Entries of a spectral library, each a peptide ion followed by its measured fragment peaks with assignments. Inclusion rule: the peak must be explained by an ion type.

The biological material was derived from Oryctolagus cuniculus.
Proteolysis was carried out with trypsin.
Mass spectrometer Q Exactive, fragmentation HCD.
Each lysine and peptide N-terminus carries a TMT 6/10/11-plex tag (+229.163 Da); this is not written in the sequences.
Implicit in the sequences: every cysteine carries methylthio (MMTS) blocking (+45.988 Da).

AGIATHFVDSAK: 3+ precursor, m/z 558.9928
peak(110.072, 100) [H immonium]
peak(120.081, 18) [F immonium]
peak(230.170, 21) [intact tag]
peak(358.229, 4) [b2]
peak(376.275, 8) [y1]
peak(390.731, 8) [b6++]
peak(443.318, 4) [a3]
peak(447.313, 4) [y2]
peak(464.266, 3) [b7++]
peak(471.313, 10) [b3]
peak(534.346, 12) [y3]
peak(542.348, 17) [b4]
peak(615.401, 6) [a5]
peak(625.386, 8) [b5-H2O]
peak(643.398, 25) [b5]
peak(649.370, 14) [y4]
peak(748.441, 10) [y5]
peak(895.507, 5) [y6]
Chance of being right: 99%

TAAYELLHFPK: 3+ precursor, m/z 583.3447
peak(102.055, 7) [E immonium]
peak(110.072, 100) [H immonium]
peak(230.170, 8) [intact tag]
peak(376.275, 19) [y1]
peak(473.327, 56) [y2]
peak(620.398, 11) [y3]
peak(765.395, 30) [b5]
peak(878.481, 21) [b6]
peak(991.562, 18) [b7]
Chance of being right: 99%

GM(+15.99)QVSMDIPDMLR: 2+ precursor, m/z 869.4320
peak(104.053, 8) [M immonium]
peak(175.119, 55) [y1]
peak(230.170, 41) [intact tag]
peak(271.176, 12) [y2-NH3]
peak(287.191, 14) [b1]
peak(344.127, 9) [PDM internal]
peak(370.229, 12) [b2-CH4SO]
peak(402.216, 8) [y3-NH3]
peak(419.243, 72) [y3]
peak(498.287, 18) [b3-CH4SO]
peak(597.355, 15) [b4-CH4SO]
peak(614.298, 9) [y5-NH3]
peak(631.323, 18) [y5]
peak(744.407, 72) [y6]
peak(837.432, 100) [precursor-CH4SO++]
peak(930.453, 52) [b7-CH4SO]
peak(1043.537, 13) [b8-CH4SO]
peak(1077.504, 10) [y9]
peak(1304.631, 9) [y11]
Chance of being right: 99%

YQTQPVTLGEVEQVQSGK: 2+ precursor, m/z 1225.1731
peak(101.071, 6) [Q immonium]
peak(230.170, 100) [intact tag]
peak(298.175, 7) [PVT internal]
peak(365.238, 17) [a1]
peak(376.275, 15) [y1]
peak(393.232, 28) [b1]
peak(433.297, 16) [y2]
peak(493.295, 11) [a2]
peak(520.329, 31) [y3]
peak(521.292, 41) [b2]
peak(594.344, 11) [a3]
peak(597.325, 11) [PVTLGE internal]
peak(622.338, 41) [b3]
peak(648.387, 27) [y4]
peak(722.402, 34) [a4]
peak(732.389, 8) [b4-H2O]
peak(747.455, 19) [y5]
peak(750.398, 59) [b4]
peak(875.516, 12) [y6]
peak(946.519, 19) [b6]
peak(1004.553, 10) [y7]
peak(1289.681, 19) [y10]
peak(1503.810, 10) [y12]
peak(1699.949, 15) [y14]
Chance of being right: 99%